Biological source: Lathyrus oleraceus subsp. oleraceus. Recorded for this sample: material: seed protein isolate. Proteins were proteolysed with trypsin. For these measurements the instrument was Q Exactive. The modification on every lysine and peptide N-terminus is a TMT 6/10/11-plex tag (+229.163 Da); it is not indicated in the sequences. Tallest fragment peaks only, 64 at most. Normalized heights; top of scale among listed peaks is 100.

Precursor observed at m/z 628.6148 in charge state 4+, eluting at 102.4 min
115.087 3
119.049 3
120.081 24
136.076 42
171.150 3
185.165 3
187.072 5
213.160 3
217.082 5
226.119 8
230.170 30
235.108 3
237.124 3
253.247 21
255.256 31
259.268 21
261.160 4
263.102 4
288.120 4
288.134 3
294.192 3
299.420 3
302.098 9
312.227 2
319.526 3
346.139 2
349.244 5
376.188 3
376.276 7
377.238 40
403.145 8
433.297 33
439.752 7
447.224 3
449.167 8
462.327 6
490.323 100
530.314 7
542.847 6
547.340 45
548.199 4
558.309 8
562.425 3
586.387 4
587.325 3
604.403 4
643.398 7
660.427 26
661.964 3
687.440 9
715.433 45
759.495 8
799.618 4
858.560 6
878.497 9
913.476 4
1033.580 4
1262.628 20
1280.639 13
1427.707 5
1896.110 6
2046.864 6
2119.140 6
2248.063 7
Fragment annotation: y1+ +K 376.276; y2+ +G 433.297; y3+ +N 547.340; y4+ +L 660.427; y5+ +V 759.495; y6+ +V 858.560; b1+ +F 377.238; b2+ +L 490.323; b4+ +PQ 715.433; b5+ +Y 878.497; b9+ 1280.639; b10+ +F 1427.707; y3-NH3+ 530.314; y4-NH3+ 643.398; b9-H2O+ 1262.628; b17-NH3+ 2119.140; a1+ 349.244; a2+ 462.327; a4+ 687.440; int. LV-CO 185.165; int. DA 187.072; int. LV 213.160; int. TD 217.082; int. PQ 226.119; int. DF-CO 235.108; int. FI 261.160; int. DF 263.102; int. TDA 288.120; int. DAD 302.098; int. LVV 312.227; int. DFI 376.188; int. TDAD 403.145; int. ADFI 447.224; int. DADF 449.167; immonium F 120.081; immonium Y 136.076; tag ion 230.170
Likeliest peptide: FLPQYTDADFILVVLNGK
Confidence: high, 99%
PTMs: only the fixed ones; Intensity explained: 77%; Bonds covered: 12 of 17; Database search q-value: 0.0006; Species: Pisum sativum; Measured neutral mass: 2510.430 Da; Residues the ladder does not order: P3-Q4, T6-D9